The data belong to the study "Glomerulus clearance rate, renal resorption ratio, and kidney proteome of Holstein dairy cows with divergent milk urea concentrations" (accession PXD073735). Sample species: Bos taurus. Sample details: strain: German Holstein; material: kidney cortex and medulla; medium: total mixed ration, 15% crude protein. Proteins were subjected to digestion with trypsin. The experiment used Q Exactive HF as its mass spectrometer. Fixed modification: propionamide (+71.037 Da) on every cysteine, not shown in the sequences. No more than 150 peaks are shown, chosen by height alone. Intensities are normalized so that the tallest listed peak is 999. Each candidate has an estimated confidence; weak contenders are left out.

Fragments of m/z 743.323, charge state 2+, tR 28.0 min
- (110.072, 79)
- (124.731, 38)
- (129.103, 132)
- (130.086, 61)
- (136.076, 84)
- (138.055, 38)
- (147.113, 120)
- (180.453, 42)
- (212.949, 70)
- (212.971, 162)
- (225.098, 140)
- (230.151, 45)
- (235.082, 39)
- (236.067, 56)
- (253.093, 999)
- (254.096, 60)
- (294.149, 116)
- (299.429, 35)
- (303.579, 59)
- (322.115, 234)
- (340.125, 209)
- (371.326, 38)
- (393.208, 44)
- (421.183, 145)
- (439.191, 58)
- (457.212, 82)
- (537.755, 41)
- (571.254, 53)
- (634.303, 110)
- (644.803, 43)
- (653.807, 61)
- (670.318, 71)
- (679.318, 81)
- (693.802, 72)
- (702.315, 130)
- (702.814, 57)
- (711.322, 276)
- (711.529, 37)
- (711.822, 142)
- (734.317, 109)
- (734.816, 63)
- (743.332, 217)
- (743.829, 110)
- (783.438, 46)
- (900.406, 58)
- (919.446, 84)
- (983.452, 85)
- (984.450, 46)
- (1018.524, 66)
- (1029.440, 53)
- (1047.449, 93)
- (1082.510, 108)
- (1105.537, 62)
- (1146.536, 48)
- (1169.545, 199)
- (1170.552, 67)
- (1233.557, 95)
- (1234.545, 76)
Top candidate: DHSVM[Oxidation]ESLNYM[Oxidation]K (confidence 99%)
Chemical formula: C61H96N16O23S2; Explained intensity: 65%; Bonds covered: 8 of 11; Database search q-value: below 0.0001; Order taken from the database: D1-H2, E6-L8
Annotated peaks:
110.072  immonium H
129.103  y1-H2O
130.086  y1-NH3
136.076  immonium Y
147.113  y1
225.098  a2
230.151  y2-CH4SO
235.082  b2-H2O
253.093  b2
254.096  b2 13C
294.149  y2
322.115  b3-H2O
340.125  b3
421.183  b4-H2O
439.191  b4
457.212  y3
571.254  y4
711.322  parent-CH4SO^2
711.822  parent-CH4SO^2 13C
734.317  parent-H2O^2
734.816  parent-H2O^2 13C
900.406  y7
983.452  y8-CH4SO
984.450  y8-CH4SO 13C
1029.440  b9
1047.449  y8
1169.545  y10-CH4SO
1170.552  y10-CH4SO 13C
1233.557  y10